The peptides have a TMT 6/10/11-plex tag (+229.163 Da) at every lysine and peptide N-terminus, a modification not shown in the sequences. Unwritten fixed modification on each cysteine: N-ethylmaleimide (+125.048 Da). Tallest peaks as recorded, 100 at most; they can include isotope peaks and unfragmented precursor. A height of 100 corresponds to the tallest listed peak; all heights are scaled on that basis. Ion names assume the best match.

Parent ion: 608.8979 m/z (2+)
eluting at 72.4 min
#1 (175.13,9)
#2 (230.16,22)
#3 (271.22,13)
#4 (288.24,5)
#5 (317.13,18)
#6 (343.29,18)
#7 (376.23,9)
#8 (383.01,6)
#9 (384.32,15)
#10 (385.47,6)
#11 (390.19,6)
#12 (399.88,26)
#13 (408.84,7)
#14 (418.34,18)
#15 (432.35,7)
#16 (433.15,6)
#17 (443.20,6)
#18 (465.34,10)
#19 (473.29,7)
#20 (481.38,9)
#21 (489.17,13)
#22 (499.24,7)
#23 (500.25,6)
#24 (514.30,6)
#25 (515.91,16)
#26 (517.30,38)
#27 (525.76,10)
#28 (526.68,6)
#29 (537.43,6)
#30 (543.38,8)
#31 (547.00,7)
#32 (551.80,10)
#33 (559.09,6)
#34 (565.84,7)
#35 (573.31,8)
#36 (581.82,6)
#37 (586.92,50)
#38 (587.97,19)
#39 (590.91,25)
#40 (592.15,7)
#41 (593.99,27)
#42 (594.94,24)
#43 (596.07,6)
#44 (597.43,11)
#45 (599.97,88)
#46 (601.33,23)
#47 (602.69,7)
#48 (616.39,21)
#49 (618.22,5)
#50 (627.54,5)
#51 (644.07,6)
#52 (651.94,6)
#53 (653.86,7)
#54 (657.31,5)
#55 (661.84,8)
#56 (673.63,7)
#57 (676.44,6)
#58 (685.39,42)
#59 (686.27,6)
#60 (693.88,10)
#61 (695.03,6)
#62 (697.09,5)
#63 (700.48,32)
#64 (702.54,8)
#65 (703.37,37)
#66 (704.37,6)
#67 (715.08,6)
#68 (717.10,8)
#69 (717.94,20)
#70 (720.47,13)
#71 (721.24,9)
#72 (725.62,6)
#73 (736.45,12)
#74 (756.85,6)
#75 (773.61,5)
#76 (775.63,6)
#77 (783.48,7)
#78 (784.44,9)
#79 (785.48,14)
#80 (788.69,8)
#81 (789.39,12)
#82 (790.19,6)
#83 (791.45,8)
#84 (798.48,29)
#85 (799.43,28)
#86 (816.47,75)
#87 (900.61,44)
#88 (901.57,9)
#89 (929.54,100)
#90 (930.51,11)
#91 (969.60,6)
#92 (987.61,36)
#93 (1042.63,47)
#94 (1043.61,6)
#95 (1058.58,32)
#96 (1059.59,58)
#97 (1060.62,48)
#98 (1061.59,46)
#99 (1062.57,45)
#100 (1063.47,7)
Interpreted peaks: 175.13 [y1], 271.22 [y2-NH3], 288.24 [y2], 317.13 [b1], 384.32 [y3-NH3], 390.19 [a2], 418.34 [b2], 499.24 [b3-H2O], 514.30 [y4], 517.30 [b3], 599.97 [prec-H2O++], 601.33 [y5], 616.39 [b4], 685.39 [b5-H2O], 686.27 [b5-H2O 13C], 700.48 [y6], 703.37 [b5], 704.37 [b5 13C], 798.48 [b6-H2O], 816.47 [b6], 900.61 [y8], 901.57 [y8 13C], 929.54 [b7], 930.51 [b7 13C], 1042.63 [b8], 1043.61 [b8 13C]
Proposed sequence: STVVSLLLR, probability 0.99
Modified residues: only the fixed ones
Formula: C52[13C]4H102N13[15N]O15
Theoretical neutral mass: 1215.7754 Da
Intensity explained: 42%
Protein's organism: Mus musculus
Neutral mass: 1215.781 Da
Order not fixed by the main ion series: none

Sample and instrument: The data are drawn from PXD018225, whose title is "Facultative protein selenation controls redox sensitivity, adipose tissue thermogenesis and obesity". The sample derives from Mus musculus. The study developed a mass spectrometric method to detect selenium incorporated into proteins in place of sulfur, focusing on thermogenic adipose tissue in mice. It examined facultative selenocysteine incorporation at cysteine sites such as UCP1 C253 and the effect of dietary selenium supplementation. Cleavage enzyme: trypsin. MS2 spectra: CID, acquired on LTQ Orbitrap Velos. Expect fragment mass errors of up to 0.5 m/z.